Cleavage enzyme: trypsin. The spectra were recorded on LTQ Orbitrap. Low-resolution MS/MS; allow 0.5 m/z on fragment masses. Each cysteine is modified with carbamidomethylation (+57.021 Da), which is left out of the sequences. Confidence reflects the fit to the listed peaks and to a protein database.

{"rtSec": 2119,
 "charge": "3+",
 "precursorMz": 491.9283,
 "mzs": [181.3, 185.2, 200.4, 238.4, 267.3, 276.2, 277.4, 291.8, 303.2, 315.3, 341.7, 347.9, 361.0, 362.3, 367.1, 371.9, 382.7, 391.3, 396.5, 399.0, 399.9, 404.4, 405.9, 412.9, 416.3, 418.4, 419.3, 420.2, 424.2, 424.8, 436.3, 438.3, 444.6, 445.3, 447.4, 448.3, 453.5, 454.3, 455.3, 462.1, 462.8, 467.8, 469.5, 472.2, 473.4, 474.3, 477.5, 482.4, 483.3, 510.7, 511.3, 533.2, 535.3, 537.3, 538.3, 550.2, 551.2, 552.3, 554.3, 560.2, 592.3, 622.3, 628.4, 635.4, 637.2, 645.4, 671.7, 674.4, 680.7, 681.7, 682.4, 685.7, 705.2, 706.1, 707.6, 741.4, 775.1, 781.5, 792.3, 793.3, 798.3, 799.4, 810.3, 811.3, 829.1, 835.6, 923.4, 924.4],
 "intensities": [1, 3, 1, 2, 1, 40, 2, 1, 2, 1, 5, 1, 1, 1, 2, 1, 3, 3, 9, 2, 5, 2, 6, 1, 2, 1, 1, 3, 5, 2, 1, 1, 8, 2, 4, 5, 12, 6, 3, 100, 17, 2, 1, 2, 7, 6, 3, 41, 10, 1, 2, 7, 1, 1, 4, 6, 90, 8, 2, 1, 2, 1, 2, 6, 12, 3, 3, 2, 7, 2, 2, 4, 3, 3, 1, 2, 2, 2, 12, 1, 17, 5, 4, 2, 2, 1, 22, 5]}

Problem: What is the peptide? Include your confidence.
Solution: LSNR(+6)PAFMPSEGR(+6)
Reliability: 0.99
Other possibilities: nothing close

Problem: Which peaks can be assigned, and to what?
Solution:
- y5^2, 276.2
- y6^2, 341.7
- y3, 367.1
- b7^2, 396.5
- b8-H2O^2 or b8-NH3^2, 453.5
- b8^2, 462.1
- y5-H2O, 533.2
- y5, 551.2
- y5 M+1, 552.3
- y11^2, 637.2
- b6, 645.4
- y6, 682.4
- b7, 792.3
- b7 M+1, 793.3
- b8, 923.4
- b8 M+1, 924.4

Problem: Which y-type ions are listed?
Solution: y3, y5, y6 and y11.

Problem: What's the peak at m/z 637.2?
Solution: m/z 637.2: y11^2, the last 11 residues (NRPAFMPSEGR), charge 2+.

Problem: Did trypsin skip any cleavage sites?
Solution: None.